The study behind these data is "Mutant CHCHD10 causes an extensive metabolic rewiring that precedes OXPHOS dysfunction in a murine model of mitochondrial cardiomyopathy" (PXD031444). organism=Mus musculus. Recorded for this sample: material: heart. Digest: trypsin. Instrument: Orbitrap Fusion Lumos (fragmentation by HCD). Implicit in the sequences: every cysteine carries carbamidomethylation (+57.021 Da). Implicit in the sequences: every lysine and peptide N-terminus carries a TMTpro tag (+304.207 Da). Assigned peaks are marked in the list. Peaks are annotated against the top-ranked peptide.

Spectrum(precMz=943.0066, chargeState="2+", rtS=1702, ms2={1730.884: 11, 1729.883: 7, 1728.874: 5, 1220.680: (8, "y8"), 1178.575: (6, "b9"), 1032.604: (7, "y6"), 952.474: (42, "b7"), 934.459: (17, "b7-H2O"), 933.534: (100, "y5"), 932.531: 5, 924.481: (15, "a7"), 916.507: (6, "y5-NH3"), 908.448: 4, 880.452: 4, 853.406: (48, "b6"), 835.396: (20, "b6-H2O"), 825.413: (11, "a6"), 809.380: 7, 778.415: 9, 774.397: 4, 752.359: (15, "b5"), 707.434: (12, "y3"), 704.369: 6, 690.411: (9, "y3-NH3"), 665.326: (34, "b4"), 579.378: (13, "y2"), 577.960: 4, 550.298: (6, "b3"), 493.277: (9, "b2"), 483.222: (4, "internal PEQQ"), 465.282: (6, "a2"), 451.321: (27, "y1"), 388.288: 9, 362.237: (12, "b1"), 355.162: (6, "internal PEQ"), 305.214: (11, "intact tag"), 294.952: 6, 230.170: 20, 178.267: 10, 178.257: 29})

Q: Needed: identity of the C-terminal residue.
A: K (lysine).

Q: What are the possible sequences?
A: GMGDSTVPEQQK (firm, 99%)

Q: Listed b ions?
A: b1, b2, b3, b4, b5, b6, b7 and b9.

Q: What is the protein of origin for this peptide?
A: Carnitine O-acetyltransferase (Crat, P47934), residues 481 to 492.

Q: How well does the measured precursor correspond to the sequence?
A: Compared with the calculated m/z (943.0027), the error amounts to +4.2 ppm.

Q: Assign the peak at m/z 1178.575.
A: For m/z 1178.575, the assignment is b9: the first 9 residues (GMGDSTVPE), charge 1+.